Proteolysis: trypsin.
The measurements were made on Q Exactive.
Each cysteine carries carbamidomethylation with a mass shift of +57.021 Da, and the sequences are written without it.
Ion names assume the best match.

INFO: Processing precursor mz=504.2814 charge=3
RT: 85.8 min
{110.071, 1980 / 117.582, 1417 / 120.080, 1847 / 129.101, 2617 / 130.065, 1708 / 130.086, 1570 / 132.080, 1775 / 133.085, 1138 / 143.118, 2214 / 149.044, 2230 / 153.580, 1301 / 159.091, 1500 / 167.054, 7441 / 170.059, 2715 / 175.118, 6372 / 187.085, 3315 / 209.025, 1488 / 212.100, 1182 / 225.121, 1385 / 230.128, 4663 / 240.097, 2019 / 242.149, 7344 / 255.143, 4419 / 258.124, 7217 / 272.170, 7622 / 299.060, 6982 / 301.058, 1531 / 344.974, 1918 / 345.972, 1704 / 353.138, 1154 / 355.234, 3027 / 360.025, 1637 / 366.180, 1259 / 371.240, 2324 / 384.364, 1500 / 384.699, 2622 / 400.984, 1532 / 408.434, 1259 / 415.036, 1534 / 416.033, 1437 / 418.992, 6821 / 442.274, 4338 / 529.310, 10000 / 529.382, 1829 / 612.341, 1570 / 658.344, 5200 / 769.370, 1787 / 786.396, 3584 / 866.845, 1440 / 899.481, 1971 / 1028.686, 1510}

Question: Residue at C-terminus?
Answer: Arginine [R].

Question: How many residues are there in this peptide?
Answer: Length: 13 residues.

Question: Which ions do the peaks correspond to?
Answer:
- y5, 529.310
- y2, 272.170
- internal IQ, 242.149
- b2, 258.124
- y1, 175.118
- y6, 658.344
- a2, 230.128
- y2-17, 255.143
- y4, 442.274
- y7, 786.396
- internal IQL, 355.234
- y7-18(2+), 384.699
- y3, 371.240
- y8, 899.481
- y7-17, 769.370
- b5, 612.341
- Imm-W, 159.091

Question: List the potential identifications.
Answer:
#1 AWIQLLQESAVPR | 99%

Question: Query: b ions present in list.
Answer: b2 and b5.

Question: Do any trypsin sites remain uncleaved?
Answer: Missed sites: 0.

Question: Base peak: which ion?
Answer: Ion y5 is the peak at m/z 529.310: the last 5 residues (SAVPR), charge 1+.

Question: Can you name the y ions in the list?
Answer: y1, y2, y3, y4, y5, y6, y7 and y8.